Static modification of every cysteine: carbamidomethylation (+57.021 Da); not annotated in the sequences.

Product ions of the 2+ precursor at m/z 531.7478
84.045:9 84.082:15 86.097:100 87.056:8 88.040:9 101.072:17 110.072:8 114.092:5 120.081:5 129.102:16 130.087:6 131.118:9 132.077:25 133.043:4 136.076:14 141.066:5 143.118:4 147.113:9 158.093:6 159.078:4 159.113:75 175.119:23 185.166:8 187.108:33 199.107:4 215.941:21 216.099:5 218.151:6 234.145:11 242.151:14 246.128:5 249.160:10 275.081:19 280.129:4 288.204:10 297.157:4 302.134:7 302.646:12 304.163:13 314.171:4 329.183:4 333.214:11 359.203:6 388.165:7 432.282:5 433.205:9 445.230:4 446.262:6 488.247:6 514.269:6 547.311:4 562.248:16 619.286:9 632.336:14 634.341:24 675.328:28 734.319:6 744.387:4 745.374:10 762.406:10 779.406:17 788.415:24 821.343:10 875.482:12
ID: NCLLEEER - high
PTMs: only the fixed ones
Calculated mass: 1061.4812 Da
Precursor mass error: -0.1 ppm
Bond coverage: 6 of 7
Organism: Echinococcus multilocularis
Neutral mass: 1061.481 Da
Residues the ladder does not order: N1-C2
Fragment annotation:
84.045 9 imm(E-H2O)
84.082 15 ?
86.097 100 imm(L/I)
87.056 8 a1
88.040 9 ?
101.072 17 ?
110.072 8 ?
114.092 5 ?
120.081 5 ?
129.102 16 ?
130.087 6 ?
131.118 9 ?
132.077 25 ?
133.043 4 imm(C(cam))
136.076 14 ?
141.066 5 ?
143.118 4 ?
147.113 9 ?
158.093 6 y1-NH3
159.078 4 ?
159.113 75 ?
175.119 23 y1
185.166 8 ?
187.108 33 ?
199.107 4 ?
215.941 21 ?
216.099 5 ?
218.151 6 ?
234.145 11 ?
242.151 14 ?
246.128 5 ?
249.160 10 ?
275.081 19 b2
280.129 4 ?
288.204 10 ?
297.157 4 ?
302.134 7 ?
302.646 12 ?
304.163 13 y2
314.171 4 ?
329.183 4 ?
333.214 11 ?
359.203 6 ?
388.165 7 b3
432.282 5 ?
433.205 9 y3
445.230 4 ?
446.262 6 ?
488.247 6 ?
514.269 6 ?
547.311 4 ?
562.248 16 y4
619.286 9 ?
632.336 14 ?
634.341 24 ?
675.328 28 y5
734.319 6 ?
744.387 4 ?
745.374 10 ?
762.406 10 ?
779.406 17 ?
788.415 24 y6
821.343 10 ?
875.482 12 ?

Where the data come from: This one is from Echinococcus multilocularis. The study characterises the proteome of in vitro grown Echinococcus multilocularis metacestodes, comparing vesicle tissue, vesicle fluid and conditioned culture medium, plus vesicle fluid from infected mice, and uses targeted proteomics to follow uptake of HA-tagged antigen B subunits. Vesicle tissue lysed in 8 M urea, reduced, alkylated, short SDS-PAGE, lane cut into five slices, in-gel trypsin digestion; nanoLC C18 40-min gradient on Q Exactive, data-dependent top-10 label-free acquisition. The sample: material: metacestode vesicle tissue; method: nanoLC C18, Q Exactive, data-dependent label-free. Proteins were digested with trypsin. Ion dissociation was performed by HCD.